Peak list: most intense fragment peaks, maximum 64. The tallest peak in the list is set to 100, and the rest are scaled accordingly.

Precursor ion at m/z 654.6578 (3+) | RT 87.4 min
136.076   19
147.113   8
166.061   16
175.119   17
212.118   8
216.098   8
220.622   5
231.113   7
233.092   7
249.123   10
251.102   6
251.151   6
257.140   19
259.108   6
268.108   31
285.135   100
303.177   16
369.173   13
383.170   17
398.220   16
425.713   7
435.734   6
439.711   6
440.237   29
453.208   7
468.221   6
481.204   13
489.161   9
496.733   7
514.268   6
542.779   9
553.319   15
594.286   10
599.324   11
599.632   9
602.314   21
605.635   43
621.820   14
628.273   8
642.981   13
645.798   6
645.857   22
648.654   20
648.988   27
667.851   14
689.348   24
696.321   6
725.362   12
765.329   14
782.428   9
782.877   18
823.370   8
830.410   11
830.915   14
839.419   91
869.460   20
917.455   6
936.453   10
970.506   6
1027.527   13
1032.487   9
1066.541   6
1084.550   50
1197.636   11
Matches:
1) FHLDDHLGGTSQTIHQR (secure, 99%)
PTMs: none; Calculated monoisotopic mass: 1960.9504 Da; Precursor mass error: +0.6 ppm; Cleavages seen: 15 of 16; Protein's organism: Drosophila melanogaster; Measured neutral mass: 1960.952 Da
Interpreted peaks:
136.076   19 "?"
147.113   8 "?"
166.061   16 "?"
175.119   17 "y1"
212.118   8 "?"
216.098   8 "int(SQ)"
220.622   5 "y3++"
231.113   7 "?"
233.092   7 "?"
249.123   10 "?"
251.102   6 "?"
251.151   6 "int(HL)"
257.140   19 "a2"
259.108   6 "?"
268.108   31 "?"
285.135   100 "b2"
303.177   16 "y2"
369.173   13 "?"
383.170   17 "b6++"
398.220   16 "b3"
425.713   7 "?"
435.734   6 "?"
439.711   6 "b7++"
440.237   29 "y3"
453.208   7 "?"
468.221   6 "b8++"
481.204   13 "int(HLDD)"
489.161   9 "?"
496.733   7 "b9++"
514.268   6 "y9++"
542.779   9 "y10++"
553.319   15 "y4"
594.286   10 "?"
599.324   11 "y11++"
599.632   9 "?"
602.314   21 "?"
605.635   43 "y16+++"
621.820   14 "?"
628.273   8 "b5"
642.981   13 "?"
645.798   6 "b12-H2O++"
645.857   22 "?"
648.654   20 "prec-H2O+++"
648.988   27 "prec-NH3+++"
667.851   14 "y12++"
689.348   24 "?"
696.321   6 "b13-H2O++"
725.362   12 "y13++"
765.329   14 "b6"
782.428   9 "y6"
782.877   18 "y14++"
823.370   8 "?"
830.410   11 "?"
830.915   14 "?"
839.419   91 "y15++"
869.460   20 "y7"
917.455   6 "?"
936.453   10 "?"
970.506   6 "y8"
1027.527   13 "y9"
1032.487   9 "?"
1066.541   6 "y10-H2O"
1084.550   50 "y10"
1197.636   11 "y11"

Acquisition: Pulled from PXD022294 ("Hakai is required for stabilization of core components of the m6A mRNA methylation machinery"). This sample is of Drosophila melanogaster origin. The protein sample was treated with trypsin for digestion. Spectra were acquired by HCD fragmentation; the instrument was Q Exactive Plus.